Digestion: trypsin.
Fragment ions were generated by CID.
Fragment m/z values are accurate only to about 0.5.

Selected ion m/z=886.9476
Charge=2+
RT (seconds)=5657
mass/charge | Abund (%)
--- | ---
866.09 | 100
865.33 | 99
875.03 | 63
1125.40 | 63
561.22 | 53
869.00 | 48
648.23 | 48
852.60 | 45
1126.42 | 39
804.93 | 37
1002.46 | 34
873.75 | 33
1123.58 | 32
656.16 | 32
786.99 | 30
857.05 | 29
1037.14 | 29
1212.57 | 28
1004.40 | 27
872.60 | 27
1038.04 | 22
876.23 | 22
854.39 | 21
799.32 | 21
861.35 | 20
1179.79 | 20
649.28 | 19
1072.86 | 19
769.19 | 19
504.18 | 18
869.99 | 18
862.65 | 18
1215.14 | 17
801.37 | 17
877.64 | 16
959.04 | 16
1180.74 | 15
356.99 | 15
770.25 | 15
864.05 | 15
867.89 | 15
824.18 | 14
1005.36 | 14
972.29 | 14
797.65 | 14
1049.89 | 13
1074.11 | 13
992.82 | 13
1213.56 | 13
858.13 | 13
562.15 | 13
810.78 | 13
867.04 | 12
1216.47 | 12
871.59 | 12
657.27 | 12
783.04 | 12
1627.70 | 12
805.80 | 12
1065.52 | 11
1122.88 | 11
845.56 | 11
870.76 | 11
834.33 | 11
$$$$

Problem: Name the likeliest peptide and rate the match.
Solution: (+57.02)-DAILDALENLSGDELK, 0.85

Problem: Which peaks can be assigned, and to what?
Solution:
ion	m/z
b3+	356.99
y4+	504.18
y5+	561.22
y5+ isotope	562.15
y6+	648.23
y6+ isotope	649.28
b6+	656.16
b6+ isotope	657.27
b7+	769.19
y9+	1004.40
y9+ isotope	1005.36
b10+	1125.40
b10+ isotope	1126.42
b11+	1212.57
b11+ isotope	1213.56

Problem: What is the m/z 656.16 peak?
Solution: The peak at m/z 656.16 is assigned to b6+, which represents the first 6 residues (DAILDA), charge 1+.

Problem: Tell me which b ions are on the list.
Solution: b3, b6, b7, b10 and b11.

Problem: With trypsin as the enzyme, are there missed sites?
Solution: The peptide contains none.